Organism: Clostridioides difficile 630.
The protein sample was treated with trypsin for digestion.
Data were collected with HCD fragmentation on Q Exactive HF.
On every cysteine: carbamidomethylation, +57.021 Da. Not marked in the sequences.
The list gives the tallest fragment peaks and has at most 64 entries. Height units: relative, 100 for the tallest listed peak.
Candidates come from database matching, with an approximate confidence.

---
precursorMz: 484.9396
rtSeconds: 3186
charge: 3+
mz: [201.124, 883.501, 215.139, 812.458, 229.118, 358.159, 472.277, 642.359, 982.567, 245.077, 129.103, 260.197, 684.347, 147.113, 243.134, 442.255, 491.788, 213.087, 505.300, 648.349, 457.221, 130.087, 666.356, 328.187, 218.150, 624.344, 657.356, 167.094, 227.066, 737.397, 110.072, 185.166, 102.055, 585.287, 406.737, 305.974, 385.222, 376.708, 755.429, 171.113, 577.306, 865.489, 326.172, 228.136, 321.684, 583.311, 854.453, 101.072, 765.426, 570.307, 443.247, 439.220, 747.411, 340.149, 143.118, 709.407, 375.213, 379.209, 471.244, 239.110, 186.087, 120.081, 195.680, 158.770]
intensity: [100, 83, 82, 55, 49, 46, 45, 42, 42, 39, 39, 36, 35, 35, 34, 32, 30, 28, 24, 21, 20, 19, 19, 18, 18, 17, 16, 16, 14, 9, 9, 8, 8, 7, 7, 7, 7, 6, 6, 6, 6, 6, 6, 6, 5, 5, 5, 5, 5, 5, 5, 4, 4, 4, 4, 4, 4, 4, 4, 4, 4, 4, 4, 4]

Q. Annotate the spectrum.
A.
- y1, 147.113
- y2, 218.150
- y5, 505.300
- y6, 642.359
- y6^2, 321.684
- y7, 755.429
- y8, 812.458
- y8^2, 406.737
- y9, 883.501
- y9^2, 442.255
- y10, 982.567
- y10^2, 491.788
- b2, 243.134
- b3, 358.159
- b4, 471.244
- b5, 570.307
- y1-H2O, 129.103
- y1-NH3, 130.087
- y2-NH3, 201.124
- y6-H2O, 624.344
- y9-H2O, 865.489
- b3-H2O, 340.149
- a2, 215.139
- internal VA-CO, 143.118
- internal VA, 171.113
- internal ED-H2O, 227.066
- internal VAG, 228.136
- internal DI, 229.118
- internal ED, 245.077
- internal DIV, 328.187
- internal AGIH, 379.209
- E immonium, 102.055
- H immonium, 110.072

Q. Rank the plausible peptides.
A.
1. IEDIVAGIHTSVAK 0.99